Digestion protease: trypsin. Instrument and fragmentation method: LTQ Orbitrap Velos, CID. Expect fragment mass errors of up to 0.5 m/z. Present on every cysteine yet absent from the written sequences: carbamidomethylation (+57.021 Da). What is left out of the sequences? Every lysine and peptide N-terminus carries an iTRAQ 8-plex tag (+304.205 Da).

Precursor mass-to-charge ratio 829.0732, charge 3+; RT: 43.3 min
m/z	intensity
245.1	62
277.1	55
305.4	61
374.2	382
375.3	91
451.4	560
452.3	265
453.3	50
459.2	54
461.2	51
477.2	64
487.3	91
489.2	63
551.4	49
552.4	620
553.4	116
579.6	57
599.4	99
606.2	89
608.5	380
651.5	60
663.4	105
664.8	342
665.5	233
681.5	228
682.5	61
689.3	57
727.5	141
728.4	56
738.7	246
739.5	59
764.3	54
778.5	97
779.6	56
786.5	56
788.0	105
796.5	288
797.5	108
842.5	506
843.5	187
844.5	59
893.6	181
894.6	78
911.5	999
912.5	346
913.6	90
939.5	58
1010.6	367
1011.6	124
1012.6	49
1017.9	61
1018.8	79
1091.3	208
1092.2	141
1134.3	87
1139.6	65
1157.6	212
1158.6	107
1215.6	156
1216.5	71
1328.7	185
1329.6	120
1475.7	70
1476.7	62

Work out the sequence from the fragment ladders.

The precursor sits at m/z 829.0732 with charge 3+, so the neutral mass is 2484.198 Da.

The y series goes from the C-terminus, and its starting value is water plus a proton (19.018):
y1 451.4: +432.4 = K(+304.21)
y2 552.4: +101.0 = T
y3 681.5: +129.1 = E
y4 796.5: +115.0 = D
y5 911.5: +115.0 = D
y6 1010.6: +99.1 = V
y7 1157.6: +147.0 = F
MH+ exceeds the last y ion by 1327.6, corresponding to unidentified residues

b ladder, starting at 1.007 for a proton, read from the N-terminus:
b2 599.4: +598.4 = a gap that fits F + F, or F + M(+15.99), or M + Y, or M(+15.99) + M(+15.99), after taking off the terminal +304.21 (order open)
b3 727.5: +128.1 = Q
b4 842.5: +115.0 = D
b5 939.5: +97.0 = P
b7 1215.6: +276.1 = a gap that fits E + F, or E + M(+15.99), or L/I + Y (order open)
b8 1328.7: +113.1 = L/I
b9 1475.7: +147.0 = F

Combined: [gap 598.4]QDP[gap 276.1]LFVDDETK. These steps give only the mass of each gap. L is written for L/I.

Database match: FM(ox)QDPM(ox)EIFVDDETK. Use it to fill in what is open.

598.4: (itraq8)-FM(ox), 598.309 by calculation
276.1: M(ox)E, 276.078 by calculation
Peptide mass: 2484.201 Da (calculated).

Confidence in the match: 99%
Fragment ions:
451.4	y1
552.4	y2
553.4	y2 M+1
579.6	y7(2+)
599.4	b2
608.5	b7(2+)
663.4	y3-H2O
664.8	b8(2+)
681.5	y3
682.5	y3 M+1
727.5	b3
728.4	b3 M+1
738.7	b9(2+)
778.5	y4-H2O
779.6	y4-H2O M+1
788.0	b10(2+)
796.5	y4
797.5	y4 M+1
842.5	b4
843.5	b4 M+1
893.6	y5-H2O
894.6	y5-H2O M+1
911.5	y5
912.5	y5 M+1
939.5	b5
1010.6	y6
1011.6	y6 M+1
1139.6	y7-H2O
1157.6	y7
1158.6	y7 M+1
1215.6	b7
1216.5	b7 M+1
1328.7	b8
1329.6	b8 M+1
1475.7	b9
1476.7	b9 M+1